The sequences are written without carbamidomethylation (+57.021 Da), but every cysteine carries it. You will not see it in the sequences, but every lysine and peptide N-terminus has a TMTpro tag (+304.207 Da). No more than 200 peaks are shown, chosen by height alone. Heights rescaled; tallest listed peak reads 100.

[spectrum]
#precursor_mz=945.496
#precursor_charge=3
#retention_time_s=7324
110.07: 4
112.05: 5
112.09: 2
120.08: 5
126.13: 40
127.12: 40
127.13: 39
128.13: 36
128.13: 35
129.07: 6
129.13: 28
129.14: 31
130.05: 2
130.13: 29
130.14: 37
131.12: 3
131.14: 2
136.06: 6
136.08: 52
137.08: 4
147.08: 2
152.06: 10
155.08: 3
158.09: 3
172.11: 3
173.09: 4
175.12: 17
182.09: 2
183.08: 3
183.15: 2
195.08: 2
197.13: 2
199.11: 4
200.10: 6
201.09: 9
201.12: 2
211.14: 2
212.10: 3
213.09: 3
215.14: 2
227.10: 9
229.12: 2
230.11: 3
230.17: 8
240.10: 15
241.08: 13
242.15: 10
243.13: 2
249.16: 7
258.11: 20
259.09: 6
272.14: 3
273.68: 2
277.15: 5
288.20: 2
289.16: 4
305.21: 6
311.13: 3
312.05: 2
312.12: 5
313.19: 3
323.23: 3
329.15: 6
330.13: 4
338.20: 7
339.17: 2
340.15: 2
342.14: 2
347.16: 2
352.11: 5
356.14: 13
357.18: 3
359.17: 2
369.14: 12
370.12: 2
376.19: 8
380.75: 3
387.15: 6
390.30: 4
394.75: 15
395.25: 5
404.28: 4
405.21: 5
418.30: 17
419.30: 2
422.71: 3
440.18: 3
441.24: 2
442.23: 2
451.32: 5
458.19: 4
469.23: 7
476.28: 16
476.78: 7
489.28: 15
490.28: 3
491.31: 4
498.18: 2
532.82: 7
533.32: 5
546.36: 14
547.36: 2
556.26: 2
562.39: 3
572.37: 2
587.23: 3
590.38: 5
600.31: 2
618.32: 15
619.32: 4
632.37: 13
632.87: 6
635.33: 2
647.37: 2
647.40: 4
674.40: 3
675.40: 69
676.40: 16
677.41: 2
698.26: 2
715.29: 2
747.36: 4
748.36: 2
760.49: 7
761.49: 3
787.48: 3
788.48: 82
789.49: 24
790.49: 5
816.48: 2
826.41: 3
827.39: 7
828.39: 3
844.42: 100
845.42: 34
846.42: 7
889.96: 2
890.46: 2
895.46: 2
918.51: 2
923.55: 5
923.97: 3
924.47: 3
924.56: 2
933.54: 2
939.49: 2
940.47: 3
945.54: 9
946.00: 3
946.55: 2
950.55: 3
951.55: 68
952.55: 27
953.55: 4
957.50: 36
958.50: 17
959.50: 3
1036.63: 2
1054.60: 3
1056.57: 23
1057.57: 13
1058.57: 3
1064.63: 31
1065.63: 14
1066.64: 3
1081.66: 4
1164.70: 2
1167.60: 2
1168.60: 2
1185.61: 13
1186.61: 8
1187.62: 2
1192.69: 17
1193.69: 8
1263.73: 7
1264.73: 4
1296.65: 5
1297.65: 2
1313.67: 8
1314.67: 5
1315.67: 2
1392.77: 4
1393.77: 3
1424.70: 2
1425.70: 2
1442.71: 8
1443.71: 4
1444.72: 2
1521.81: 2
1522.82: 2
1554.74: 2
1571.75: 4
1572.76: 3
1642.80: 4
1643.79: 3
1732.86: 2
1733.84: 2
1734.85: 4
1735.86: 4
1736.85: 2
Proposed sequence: LQEIYLQAEEQEVLPEELSNR [secure]
Modified residues: only the fixed ones
Calculated mass: 2833.4670 Da
Backbone bonds with an ion: 20 of 20
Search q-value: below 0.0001
Protein: Uncharacterized protein CXorf38 (CXorf38, Q8TB03)
Precursor neutral mass: 2833.466 Da
What each peak is: y7+ 844.42 | b4+ 788.48 | b3+ 675.40 | b5+ 951.55 | immonium Y 136.08 | reporter 127.12 | reporter 126.13 | reporter 127.13 | reporter 130.14 | y8+ 957.50 | reporter 128.13 | reporter 128.13 | y7+ isotope 845.42 | reporter 129.14 | b6+ 1064.63 | reporter 130.13 | reporter 129.13 | b5+ isotope 952.55 | b4+ isotope 789.49 | y9+ 1056.57 | internal QE 258.11 | y1+ 175.12 | b7+ 1192.69 | y8+ isotope 958.50 | b1+ 418.30 | b3+ isotope 676.40 | y5+ 618.32 | y4+ 489.28 | internal QE-H2O 240.10 | b6+ isotope 1065.63 | b2+ 546.36 | internal EE-H2O 241.08 | y10+ 1185.61 | y9+ isotope 1057.57 | internal PEE 356.14 | internal EEQ-H2O 369.14 | internal LQ 242.15 | internal AE 201.09 | internal PE 227.10 | y10+ isotope 1186.61 | y3+ 376.19 | y11+ 1313.67 | y12+ 1442.71 | b7+ isotope 1193.69 | a4+ 760.49 | b8+ 1263.73 | y7+ 2nd isotope 846.42 | y7-NH3+ 827.39 | internal LPEE 469.23 | internal IY-CO 249.16 | internal EE 259.09 | internal QA 200.10 | internal QAE 329.15 | internal EEQ 387.15 | cleaved tag 305.21 | internal IY 277.15 | a5+ 923.55 | internal YLQ 405.21 | y11+ isotope 1314.67 | y11-NH3+ 1296.65 | internal AEE-H2O 312.12 | b4+ 2nd isotope 790.49 | a1+ 390.30 | y12+ isotope 1443.71 | internal PE-CO 199.11 | a3+ 647.40 | y2+ 289.16 | y5+ isotope 619.32 | y14+ 1642.80 | internal AEE 330.13 | y6+ 747.36 | y13+ 1571.75 | b9+ 1392.77 | internal QAEE 458.19 | internal AE-CO 173.09 | immonium Y isotope 137.08 | b5+ 2nd isotope 953.55 | b8+ isotope 1264.73 | y7++ 422.71 | internal LQA 313.19 | y2-NH3+ 272.14 | internal QAE-H2O 311.13 | b6+ 2nd isotope 1066.64 | internal QE-CO 230.11 | y8+ 2nd isotope 959.50 | internal QEV 357.18 | y7-NH3+ isotope 828.39 | y14+ isotope 1643.79 | y1-NH3+ 158.09 | y8-NH3+ 940.47 | y9+ 2nd isotope 1058.57 | y4+ isotope 490.28 | y7-H2O+ 826.41 | internal AE-H2O 183.08 | a4+ isotope 761.49 | internal QA-CO 172.11 | y13+ isotope 1572.76 | b9+ isotope 1393.77 | y11-NH3+ isotope 1297.65 | a6+ 1036.63 | immonium R-NH3 112.09 | internal LS 201.12 | b3+ 2nd isotope 677.41 | y10+ 2nd isotope 1187.62 | b10+ 1521.81 | internal EI-CO 215.14 | y12-H2O+ 1424.70 | y10-H2O+ 1167.60 | a5+ isotope 924.56 | internal EV 229.12 | y12-H2O+ isotope 1425.70 | reporter 131.14 | internal LQAE 442.23 | internal EI 243.13 | y3-NH3+ 359.17 | b1+ isotope 419.30 | y6+ isotope 748.36 | precursor-H2O+++ 939.49 | internal PEELS 556.26 | internal LP-CO 183.15 | b2+ isotope 547.36 | y5-H2O+ 600.31 | y11+ 2nd isotope 1315.67 | b10+ isotope 1522.82 | internal QEV-H2O 339.17 | y13-NH3+ 1554.74 | internal LP 211.14 | b5-H2O+ 933.54 | a7+ 1164.70 | y12+ 2nd isotope 1444.72

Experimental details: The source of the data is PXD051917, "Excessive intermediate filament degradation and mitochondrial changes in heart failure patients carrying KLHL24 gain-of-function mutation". The sample was obtained from Homo sapiens. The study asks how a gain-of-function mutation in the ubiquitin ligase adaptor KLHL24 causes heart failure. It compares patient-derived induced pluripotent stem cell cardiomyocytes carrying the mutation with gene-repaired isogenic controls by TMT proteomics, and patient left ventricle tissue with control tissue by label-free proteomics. Proteolysis was carried out with trypsin. Fragmentation by HCD; spectra measured on Orbitrap Exploris 480.